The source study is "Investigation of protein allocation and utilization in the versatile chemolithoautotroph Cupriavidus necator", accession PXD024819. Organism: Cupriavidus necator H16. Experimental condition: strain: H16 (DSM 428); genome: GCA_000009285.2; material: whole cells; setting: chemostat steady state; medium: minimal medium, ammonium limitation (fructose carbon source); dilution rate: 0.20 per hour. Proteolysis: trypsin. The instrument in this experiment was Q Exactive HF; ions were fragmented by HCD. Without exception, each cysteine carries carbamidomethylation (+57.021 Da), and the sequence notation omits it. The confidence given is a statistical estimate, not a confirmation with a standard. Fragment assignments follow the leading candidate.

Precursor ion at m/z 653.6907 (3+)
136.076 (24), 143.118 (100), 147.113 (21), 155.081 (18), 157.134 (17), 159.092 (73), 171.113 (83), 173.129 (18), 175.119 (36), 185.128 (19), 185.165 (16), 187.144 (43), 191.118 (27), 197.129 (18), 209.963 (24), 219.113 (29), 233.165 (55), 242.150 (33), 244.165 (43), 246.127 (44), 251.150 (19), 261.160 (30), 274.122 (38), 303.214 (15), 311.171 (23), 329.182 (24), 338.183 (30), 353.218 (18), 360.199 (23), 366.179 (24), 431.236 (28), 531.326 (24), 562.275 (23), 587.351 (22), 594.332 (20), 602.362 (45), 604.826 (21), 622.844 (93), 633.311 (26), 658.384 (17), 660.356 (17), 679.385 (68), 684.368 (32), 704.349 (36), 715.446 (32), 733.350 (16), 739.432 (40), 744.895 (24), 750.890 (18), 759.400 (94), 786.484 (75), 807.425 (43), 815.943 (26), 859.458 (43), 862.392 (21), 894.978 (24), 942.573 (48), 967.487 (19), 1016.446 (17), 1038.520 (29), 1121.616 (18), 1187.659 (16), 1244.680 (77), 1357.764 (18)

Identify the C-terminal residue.
Lysine [K].

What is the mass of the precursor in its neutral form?
The calculation (m/z − 1.00728) × 3 returns 1958.050 Da.

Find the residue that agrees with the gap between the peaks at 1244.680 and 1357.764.
Subtraction gives 113.084, which matches the residue mass of leucine or isoleucine (L/I) (113.084).

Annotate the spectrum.
147.113 is y1+, 303.214 is y2+, 531.326 is y4+, 602.362 is y5+, 715.446 is y6+, 786.484 is y7+, 942.573 is y9+, 1187.659 is y12+, 594.332 is y12++, 1244.680 is y13+, 622.844 is y13++, 1357.764 is y14+, 679.385 is y14++, 759.400 is y15++, 815.943 is y16++, 859.458 is y17++, 894.978 is y18++, 171.113 is b2+, 242.150 is b3+, 329.182 is b4+, 750.890 is y15-NH3++, 807.425 is y16-NH3++, 311.171 is b4-H2O+, 143.118 is a2+, 157.134 is int. LA-CO, 185.128 is int. LA, 246.127 is int. LC-CO, 274.122 is int. LC

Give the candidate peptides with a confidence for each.
GLASLCIGGGMGVALAVERK (very strong)
Probable second peptide in the scan: LERDVAPGEAIFIDLDGK (3+, m/z 653.35): 660.356 is y6+, 684.368 is b6+, 967.487 is b9+, 1038.520 is b10+